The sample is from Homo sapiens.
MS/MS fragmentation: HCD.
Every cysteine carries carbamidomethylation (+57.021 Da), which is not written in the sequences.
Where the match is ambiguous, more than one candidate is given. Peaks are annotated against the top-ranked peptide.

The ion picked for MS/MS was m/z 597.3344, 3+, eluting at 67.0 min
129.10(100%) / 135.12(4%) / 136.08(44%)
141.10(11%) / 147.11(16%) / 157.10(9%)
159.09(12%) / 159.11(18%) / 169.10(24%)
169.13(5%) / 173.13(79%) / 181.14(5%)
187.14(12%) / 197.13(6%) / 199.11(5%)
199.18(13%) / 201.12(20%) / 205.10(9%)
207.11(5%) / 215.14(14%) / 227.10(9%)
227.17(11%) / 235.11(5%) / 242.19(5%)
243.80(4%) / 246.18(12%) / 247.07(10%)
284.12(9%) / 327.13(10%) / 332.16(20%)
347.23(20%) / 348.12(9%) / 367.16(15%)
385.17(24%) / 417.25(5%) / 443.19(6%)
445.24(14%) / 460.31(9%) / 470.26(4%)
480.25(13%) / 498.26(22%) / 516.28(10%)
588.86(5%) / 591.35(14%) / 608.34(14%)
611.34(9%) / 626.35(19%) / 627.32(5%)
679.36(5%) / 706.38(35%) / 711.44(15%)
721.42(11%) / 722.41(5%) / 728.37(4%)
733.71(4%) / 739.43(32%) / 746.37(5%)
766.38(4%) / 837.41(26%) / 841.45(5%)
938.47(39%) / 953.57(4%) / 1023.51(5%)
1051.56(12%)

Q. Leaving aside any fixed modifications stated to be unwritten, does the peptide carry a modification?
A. No modifications to list.

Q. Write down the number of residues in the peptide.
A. It has 16 residues.

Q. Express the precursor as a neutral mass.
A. That works out to 1788.981 Da: (m/z − 1.00728) × 3.

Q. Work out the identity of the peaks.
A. 147.11 y_1+ +K, 246.18 y_2+ +V, 347.23 y_3+ +T, 460.31 y_4+ +L, 591.35 y_5+ +M, 706.38 y_6+ +D, 837.41 y_7+ +M, 938.47 y_8+ +T, 1051.56 y_9+ +L, 242.19 b_2+ +KI, 626.35 b_6+, 739.43 b_7+ +I, 953.57 b_9+ +LT, 129.10 y_1-H2O+, 766.38 y_14-NH3++, 608.34 b_6-H2O+, 721.42 b_7-H2O+, 722.41 b_7-NH3+, 711.44 a_7+, 284.12 internal PEG, 348.12 internal TMD, 385.17 internal PEGT, 445.24 internal MLTV, 498.26 internal PEGTI, 611.34 internal PEGTIL

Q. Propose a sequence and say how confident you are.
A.
  KIPEGTILTMDMLTVK 99%